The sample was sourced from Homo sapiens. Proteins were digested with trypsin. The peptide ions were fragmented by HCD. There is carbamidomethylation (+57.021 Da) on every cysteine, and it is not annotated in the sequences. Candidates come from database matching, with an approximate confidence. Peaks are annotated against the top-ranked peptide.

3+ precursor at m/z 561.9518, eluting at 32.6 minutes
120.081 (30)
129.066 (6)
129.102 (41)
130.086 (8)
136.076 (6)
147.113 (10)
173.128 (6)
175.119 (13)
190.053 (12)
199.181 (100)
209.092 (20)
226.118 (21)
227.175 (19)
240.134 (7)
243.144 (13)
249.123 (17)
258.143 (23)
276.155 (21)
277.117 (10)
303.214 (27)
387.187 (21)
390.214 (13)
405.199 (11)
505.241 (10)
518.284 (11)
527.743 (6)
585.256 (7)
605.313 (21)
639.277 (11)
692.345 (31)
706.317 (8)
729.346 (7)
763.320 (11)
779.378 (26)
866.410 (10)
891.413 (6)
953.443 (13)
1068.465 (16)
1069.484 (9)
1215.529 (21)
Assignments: y1 +K (147.11) | y2 +E (276.16) | y3 +E (405.20) | y4 +L (518.28) | y5 +S (605.31) | y6 +S (692.35) | y7 +S (779.38) | y8 +S (866.41) | y9 +S (953.44) | y10 +N(deam) (1068.47) | y11 +F (1215.53) | y13++ +NK (729.35) | b2 +LI (227.18) | y1-H2O (129.10) | y1-NH3 (130.09) | y2-H2O (258.14) | y3-H2O (387.19) | a2 (199.18) | internal-NK (243.14) | internal-NKF (390.21) | internal-NKFN(deam) (505.24) | Imm-F (120.08)
Sequence: LINKFN(deam)SSSSSLEEK
Chance of being right: 95%
Other possibilities: none
Formula: C72H118N18O28; Calculated mass: 1682.8363 Da; Error: -1.6 ppm; Share of listed intensity explained: 70%; Backbone bonds with an ion: 12 of 14; Protein match: Nucleotide exchange factor SIL1 (SIL1, Q9H173); Residues: 188-202; Taxon: Homo sapiens; Order taken from the database: N3-K4